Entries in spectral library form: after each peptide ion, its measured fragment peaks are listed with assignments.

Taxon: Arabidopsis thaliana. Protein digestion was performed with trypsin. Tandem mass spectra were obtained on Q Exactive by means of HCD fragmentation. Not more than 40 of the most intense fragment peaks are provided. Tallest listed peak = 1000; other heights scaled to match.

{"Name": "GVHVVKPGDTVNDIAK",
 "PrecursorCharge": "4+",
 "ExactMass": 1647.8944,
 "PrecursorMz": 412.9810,
 "ms2": [[120.080, 97], [129.102, 684, "a2"], [130.086, 254, "y1-NH3"], [136.075, 110], [140.959, 78], [141.102, 153], [143.118, 539], [147.113, 409, "y1"], [158.964, 242], [169.097, 165], [171.113, 157], [200.139, 98, "y2-H2O"], [201.123, 183, "y2-NH3"], [218.149, 501, "y2"], [230.077, 112, "internal ND"], [237.134, 107, "internal VH"], [239.089, 100], [270.107, 123, "internal PGD"], [276.145, 147, "b3-H2O"], [294.155, 308, "b3"], [301.140, 285], [316.926, 150], [327.694, 1000], [330.522, 79], [331.233, 113, "y3"], [343.162, 105, "internal NDI"], [355.068, 84], [393.224, 261, "b4"], [394.894, 136], [417.727, 88], [446.260, 137, "y4"], [486.292, 425], [486.767, 186, "b10-H2O(2+)"], [487.280, 102], [492.294, 206, "b5"], [495.770, 262, "b10(2+)"], [543.277, 110, "y5-NH3"], [557.328, 88], [560.303, 299, "y5"], [654.381, 411]]}
Probability: 0.99

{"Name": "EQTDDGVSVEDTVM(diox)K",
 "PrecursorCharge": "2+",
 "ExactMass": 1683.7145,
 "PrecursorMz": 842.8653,
 "ms2": [[129.066, 308], [129.103, 88, "y1-H2O"], [147.076, 117], [147.113, 91, "y1"], [158.963, 93], [212.102, 82], [217.082, 74, "internal TD"], [223.072, 98], [240.098, 571, "b2-H2O"], [241.081, 95, "b2-NH3"], [258.109, 228, "b2"], [310.143, 334, "y2"], [323.135, 65], [332.108, 151, "internal TDD"], [341.145, 229, "b3-H2O"], [371.119, 84], [389.131, 139, "internal TDDG"], [409.212, 137, "y3"], [438.163, 73], [456.171, 94, "b4-H2O"], [510.260, 241, "y4"], [524.251, 76], [553.183, 96], [571.196, 91, "b5-H2O"], [583.745, 65], [598.719, 74], [605.749, 61], [610.206, 102], [613.731, 61], [625.289, 247, "y5"], [628.222, 200, "b6-H2O"], [727.289, 61, "b7-H2O"], [754.329, 319, "y6"], [853.395, 194, "y7"], [940.429, 1000, "y8"], [1039.501, 113, "y9"], [1096.521, 258, "y10"], [1211.540, 148, "y11"], [1326.582, 135, "y12"], [1427.620, 231, "y13"]]}
Probability: 0.90